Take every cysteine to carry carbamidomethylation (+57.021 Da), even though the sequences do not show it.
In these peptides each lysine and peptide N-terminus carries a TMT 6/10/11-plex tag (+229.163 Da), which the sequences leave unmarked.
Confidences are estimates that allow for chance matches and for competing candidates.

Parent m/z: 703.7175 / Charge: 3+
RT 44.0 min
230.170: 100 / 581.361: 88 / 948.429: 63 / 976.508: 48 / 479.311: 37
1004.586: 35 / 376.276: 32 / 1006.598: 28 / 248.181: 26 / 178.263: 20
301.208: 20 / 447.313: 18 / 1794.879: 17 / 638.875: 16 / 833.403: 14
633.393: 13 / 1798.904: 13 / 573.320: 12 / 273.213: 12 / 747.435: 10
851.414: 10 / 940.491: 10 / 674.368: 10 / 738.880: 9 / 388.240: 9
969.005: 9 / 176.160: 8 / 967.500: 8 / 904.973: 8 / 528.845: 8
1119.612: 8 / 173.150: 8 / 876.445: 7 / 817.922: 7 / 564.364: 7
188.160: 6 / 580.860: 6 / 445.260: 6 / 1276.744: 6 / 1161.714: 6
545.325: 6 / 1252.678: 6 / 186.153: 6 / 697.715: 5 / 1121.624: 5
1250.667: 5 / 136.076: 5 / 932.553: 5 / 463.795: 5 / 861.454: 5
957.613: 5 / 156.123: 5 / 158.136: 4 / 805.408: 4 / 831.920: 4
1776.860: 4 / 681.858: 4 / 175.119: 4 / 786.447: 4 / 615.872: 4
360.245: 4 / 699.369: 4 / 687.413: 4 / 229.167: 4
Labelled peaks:
y1 376.276
y2 447.313
y3 633.393
y4 747.435
y6 1161.714
y6++ 581.361
y7 1276.744
y7++ 638.875
y11++ 861.454
y12++ 904.973
b1 301.208
b2 388.240
b3 445.260
b4 573.320
b6 833.403
b7 948.429
b9++ 681.858
b10++ 738.880
b11++ 831.920
a1 273.213
a2 360.245
a4 545.325
a6 805.408
prec-H2O+++ 697.715
tag ion 230.170
Sequence: ASGQEMN[Deamidated]GKNWAK (99%)
Mods: deamidation on N7 | Molecular formula: C83[13C]12H152N21[15N]3O27S | Precursor error: +0.6 ppm | Matched intensity: 54% | Neutral mass: 2108.131 Da | Order not fixed by the main ion series: E5-M6, G8-K9

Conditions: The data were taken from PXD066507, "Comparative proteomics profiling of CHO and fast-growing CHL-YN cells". This one is from Cricetulus griseus. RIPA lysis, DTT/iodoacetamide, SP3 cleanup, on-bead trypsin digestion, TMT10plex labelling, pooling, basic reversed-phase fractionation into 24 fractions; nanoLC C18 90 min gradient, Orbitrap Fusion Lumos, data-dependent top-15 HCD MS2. Experimental condition: tmt channels: CHO-K1-IgG cells, CHL-YN-IgG cells, lung tissue (triplicates); fraction: 12. Proteolysis was carried out with trypsin. Data were collected with HCD fragmentation on Orbitrap Fusion Lumos.